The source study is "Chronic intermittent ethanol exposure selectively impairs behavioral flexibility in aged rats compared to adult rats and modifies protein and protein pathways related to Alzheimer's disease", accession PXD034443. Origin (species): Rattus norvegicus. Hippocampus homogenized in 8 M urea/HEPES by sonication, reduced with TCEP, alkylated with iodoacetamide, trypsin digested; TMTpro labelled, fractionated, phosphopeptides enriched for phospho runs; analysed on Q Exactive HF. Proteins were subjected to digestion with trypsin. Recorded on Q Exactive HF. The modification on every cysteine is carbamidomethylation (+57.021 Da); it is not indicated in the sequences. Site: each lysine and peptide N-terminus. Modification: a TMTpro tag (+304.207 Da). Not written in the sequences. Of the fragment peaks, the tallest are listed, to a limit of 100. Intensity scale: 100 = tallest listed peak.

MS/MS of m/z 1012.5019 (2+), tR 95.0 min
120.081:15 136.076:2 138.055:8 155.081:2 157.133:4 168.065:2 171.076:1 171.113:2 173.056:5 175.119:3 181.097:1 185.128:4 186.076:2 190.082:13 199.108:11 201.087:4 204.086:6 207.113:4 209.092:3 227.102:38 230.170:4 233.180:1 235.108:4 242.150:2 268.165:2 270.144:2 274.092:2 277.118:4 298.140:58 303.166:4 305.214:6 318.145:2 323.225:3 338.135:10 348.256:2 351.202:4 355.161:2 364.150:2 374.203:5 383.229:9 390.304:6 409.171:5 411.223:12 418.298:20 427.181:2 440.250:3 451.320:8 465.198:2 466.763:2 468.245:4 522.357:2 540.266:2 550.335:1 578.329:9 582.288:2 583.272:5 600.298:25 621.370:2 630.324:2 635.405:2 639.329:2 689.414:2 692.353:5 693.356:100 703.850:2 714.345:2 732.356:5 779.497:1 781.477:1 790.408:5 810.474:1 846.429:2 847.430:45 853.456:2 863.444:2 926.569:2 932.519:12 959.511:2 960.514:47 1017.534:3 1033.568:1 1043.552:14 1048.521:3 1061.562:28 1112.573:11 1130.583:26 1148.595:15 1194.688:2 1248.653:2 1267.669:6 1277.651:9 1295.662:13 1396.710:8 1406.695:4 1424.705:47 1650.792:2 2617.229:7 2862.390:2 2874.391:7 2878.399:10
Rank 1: ICDPGLTSFEPEALGN, firm, 99%
Modifications: only the fixed ones
Chemical formula: C82[13C]7H139N19[15N]2O30S
Calculated mass: 2022.9893 Da
Matched intensity: 79%
Bond coverage: 13 of 15
Measured neutral mass: 2022.989 Da
Peptide ends: one end was not made by the enzyme
Order not shown by the fragments: P11-E12, G15-N16
Peaks accounted for: [(120.08, "immonium F"), (155.08, "PG internal"), (157.13, "AL-CO internal"), (171.11, "GL internal"), (173.06, "y2-NH3"), (185.13, "AL internal"), (190.08, "y2"), (199.11, "EP-CO internal"), (201.09, "EA internal"), (207.11, "SF-CO internal"), (209.09, "EP-H2O internal"), (227.10, "EP internal"), (235.11, "SF internal"), (242.15, "ALG internal"), (268.17, "PGL internal"), (277.12, "FE internal"), (298.14, "PEA internal"), (303.17, "y3"), (305.21, "cleaved tag"), (364.15, "SFE internal"), (374.20, "y4"), (390.30, "a1"), (411.22, "PEAL internal"), (418.30, "b1"), (427.18, "EPEA internal"), (465.20, "TSFE internal"), (468.25, "PEALG internal"), (550.34, "a2"), (578.33, "b2"), (582.29, "y6-H2O"), (583.27, "y6-NH3"), (600.30, "y6"), (693.36, "b3"), (790.41, "b4"), (847.43, "b5"), (932.52, "a6"), (960.51, "b6"), (1033.57, "a7"), (1043.55, "b7-H2O"), (1061.56, "b7"), (1130.58, "b8-H2O"), (1148.60, "b8"), (1267.67, "a9"), (1277.65, "b9-H2O"), (1295.66, "b9"), (1396.71, "a10"), (1406.70, "b10-H2O"), (1424.71, "b10"), (1650.79, "b12")]